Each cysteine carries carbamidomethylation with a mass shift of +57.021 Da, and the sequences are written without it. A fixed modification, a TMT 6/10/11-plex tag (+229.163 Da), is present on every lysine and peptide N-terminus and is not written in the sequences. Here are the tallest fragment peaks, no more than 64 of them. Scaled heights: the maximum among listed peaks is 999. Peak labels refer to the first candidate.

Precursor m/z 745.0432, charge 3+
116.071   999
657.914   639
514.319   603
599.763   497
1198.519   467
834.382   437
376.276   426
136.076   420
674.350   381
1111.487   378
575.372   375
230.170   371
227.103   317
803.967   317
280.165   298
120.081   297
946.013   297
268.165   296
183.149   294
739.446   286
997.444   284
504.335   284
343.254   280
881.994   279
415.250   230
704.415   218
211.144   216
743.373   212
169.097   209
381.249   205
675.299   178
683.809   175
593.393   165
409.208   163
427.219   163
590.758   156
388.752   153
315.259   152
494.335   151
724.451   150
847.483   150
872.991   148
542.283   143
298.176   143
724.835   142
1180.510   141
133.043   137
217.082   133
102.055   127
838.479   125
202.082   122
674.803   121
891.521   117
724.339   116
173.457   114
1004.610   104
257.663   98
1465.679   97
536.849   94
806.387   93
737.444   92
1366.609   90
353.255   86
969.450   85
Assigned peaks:
102.055 → immonium E
116.071 → y_1
133.043 → immonium C(cam)
136.076 → immonium Y
227.103 → y_2-H2O
230.170 → tag ion
268.165 → internal PAV
280.165 → internal PIS-H2O
298.176 → internal PIS
381.249 → internal PAVI
415.250 → b_2
427.219 → y_4-H2O
494.335 → internal PAVIL
514.319 → b_3
542.283 → y_5
674.350 → b_4
806.387 → a_5
834.382 → b_5
969.450 → a_6
997.444 → b_6
1111.487 → b_7
1180.510 → b_8-H2O
1198.519 → b_8
1366.609 → b_10
1465.679 → b_11
Matches:
#1 NAVCCYNSPAVILPISEP [0.99]
Modifications: only the fixed ones | Monoisotopic mass: 2232.1122 Da | Precursor error: -2.0 ppm | Bond coverage: 11 of 17 | From protein: Sperm microtubule inner protein 6 (SPMIP6, Q8NCR6) | Protein positions: 245-262 | Organism: Homo sapiens | Neutral mass: 2232.108 Da | Order not fixed by the main ion series: N1-A2, P9-A10, P14-E17

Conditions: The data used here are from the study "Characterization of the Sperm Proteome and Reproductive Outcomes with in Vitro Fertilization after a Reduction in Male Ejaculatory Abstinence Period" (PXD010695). The sample analysed here came from Homo sapiens. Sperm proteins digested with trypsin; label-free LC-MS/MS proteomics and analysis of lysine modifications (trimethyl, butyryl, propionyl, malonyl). Sample details: material: sperm from semen; clinical group: normal. The digest was prepared with trypsin. The instrument was Orbitrap Fusion, and the fragmentation method was HCD.